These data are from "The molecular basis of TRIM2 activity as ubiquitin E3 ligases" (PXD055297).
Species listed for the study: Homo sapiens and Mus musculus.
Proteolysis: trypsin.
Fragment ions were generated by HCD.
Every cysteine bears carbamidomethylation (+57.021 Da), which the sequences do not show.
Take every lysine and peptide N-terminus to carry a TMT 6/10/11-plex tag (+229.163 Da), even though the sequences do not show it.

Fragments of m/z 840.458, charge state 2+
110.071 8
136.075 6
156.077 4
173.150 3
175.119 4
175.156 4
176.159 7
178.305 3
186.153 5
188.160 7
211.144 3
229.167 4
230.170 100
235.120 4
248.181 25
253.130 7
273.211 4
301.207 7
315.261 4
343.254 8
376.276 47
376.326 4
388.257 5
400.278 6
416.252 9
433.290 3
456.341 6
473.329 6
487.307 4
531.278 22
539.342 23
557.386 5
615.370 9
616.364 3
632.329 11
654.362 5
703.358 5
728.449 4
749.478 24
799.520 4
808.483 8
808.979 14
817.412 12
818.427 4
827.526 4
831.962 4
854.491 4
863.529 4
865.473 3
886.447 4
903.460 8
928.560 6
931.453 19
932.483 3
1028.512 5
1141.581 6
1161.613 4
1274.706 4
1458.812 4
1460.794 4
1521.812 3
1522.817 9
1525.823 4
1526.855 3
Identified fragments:
tag ion: 230.170
y1: 376.276
y4: 749.478
y2: 539.342
b2: 531.278
b6: 931.453
b5: 817.412
b3: 632.329
b1: 416.252
a6: 903.460
imm Y: 136.075
b8: 1141.581
a1: 388.257
b7: 1028.512
b4: 703.358
precursor-NH3^2+: 831.962
y5: 863.529
First choice: WDTANNPLYK
Posterior probability: 0.99
Not ruled out: nothing close
Monoisotopic mass: 1678.9085 Da; Neutral mass: 1678.901 Da; Order taken from the database: none
Likely co-fragmented peptide: AVSQIVTVYDK [z=2] - b2 400.278, b3 487.307, b4 615.370, b6 827.526, y5 854.491